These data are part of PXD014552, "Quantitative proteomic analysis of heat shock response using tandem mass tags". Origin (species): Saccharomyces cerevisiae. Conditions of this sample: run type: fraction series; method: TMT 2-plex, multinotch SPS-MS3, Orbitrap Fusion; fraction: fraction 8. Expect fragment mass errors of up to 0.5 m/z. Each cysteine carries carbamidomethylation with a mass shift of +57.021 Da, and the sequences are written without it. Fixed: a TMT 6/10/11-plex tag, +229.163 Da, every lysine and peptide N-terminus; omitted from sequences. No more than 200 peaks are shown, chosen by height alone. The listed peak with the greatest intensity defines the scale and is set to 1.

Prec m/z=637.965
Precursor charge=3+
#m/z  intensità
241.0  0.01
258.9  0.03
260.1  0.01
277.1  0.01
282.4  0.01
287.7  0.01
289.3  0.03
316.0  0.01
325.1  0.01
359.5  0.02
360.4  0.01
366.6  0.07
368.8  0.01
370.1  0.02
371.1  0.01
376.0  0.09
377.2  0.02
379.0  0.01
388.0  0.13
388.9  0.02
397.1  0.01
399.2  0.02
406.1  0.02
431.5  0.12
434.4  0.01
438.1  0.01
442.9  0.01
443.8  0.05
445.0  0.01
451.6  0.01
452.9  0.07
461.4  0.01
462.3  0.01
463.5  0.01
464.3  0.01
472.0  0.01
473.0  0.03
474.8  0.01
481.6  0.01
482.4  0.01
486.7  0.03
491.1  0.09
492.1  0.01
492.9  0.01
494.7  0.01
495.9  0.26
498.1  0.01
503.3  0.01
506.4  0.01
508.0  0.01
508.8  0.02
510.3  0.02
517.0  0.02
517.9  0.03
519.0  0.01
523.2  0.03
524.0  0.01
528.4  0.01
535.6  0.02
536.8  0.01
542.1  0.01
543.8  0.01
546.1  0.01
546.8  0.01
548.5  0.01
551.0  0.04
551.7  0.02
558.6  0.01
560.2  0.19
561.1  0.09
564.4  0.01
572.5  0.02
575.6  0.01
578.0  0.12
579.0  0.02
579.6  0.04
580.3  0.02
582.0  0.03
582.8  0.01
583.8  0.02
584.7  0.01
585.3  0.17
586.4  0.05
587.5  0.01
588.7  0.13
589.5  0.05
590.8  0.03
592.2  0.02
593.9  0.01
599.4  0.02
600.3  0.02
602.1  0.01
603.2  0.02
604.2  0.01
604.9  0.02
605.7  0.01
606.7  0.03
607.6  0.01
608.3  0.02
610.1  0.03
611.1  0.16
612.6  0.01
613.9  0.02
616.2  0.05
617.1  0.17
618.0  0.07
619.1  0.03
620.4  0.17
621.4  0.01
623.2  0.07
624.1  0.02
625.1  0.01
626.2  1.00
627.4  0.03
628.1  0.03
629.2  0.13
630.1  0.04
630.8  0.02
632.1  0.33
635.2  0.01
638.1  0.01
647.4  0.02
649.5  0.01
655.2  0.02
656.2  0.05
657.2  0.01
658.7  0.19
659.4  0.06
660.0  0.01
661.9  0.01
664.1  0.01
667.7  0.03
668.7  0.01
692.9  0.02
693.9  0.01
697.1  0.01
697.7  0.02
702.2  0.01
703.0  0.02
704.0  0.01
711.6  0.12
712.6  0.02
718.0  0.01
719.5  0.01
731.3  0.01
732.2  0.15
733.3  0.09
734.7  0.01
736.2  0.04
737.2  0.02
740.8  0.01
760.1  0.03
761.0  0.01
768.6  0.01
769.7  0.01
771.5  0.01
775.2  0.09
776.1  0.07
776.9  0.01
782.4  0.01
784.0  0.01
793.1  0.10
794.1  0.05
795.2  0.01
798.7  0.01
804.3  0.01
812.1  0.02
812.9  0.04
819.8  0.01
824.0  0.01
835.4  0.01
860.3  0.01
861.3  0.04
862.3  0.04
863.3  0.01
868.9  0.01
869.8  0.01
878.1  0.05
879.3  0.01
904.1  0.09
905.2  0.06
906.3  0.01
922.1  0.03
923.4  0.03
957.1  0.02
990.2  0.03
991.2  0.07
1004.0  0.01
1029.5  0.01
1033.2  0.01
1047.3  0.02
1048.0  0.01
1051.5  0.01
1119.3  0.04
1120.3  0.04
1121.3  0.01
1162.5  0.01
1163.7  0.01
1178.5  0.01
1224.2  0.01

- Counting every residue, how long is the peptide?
  It contains 15 residues.

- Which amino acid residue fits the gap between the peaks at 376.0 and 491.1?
  The two peaks differ by 115.1; this matches aspartate (D), residue mass 115.0.

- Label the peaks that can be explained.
    376.0 y3+
  377.2 y3+ 13C
  388.0 y8-H2O++
  473.0 y4-H2O+
  491.1 y4+
  492.1 y4+ 13C
  560.2 b7++ or y5-H2O+
  578.0 y5+
  579.0 y5+ 13C
  585.3 b3+
  586.4 b3+ 13C
  588.7 b8++
  617.1 y6-H2O+
  618.0 y6-H2O+ 13C
  632.1 p-H2O+++
  658.7 b10-H2O++
  711.6 b11++ or y13-H2O++
  732.2 b4+
  733.3 b4+ 13C
  736.2 y7+
  737.2 y7+ 13C
  775.2 y8-H2O+
  793.1 y8+
  794.1 y8+ 13C
  861.3 b5+
  922.1 y9+
  1119.3 b7+

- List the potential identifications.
  ELIM[Oxidation]EEEGTGSDSNR (prob. 99%)

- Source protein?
  Uncharacterized vacuolar membrane protein YML018C (YML018C, Q03730), residues 83 to 97.

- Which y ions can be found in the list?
  y3, y4, y5, y7, y8 and y9.

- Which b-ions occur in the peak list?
  b3, b4, b5, b7 and b8.

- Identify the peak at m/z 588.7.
  For m/z 588.7, the assignment is b8++: the first 8 residues (ELIMEEEG), charge 2+.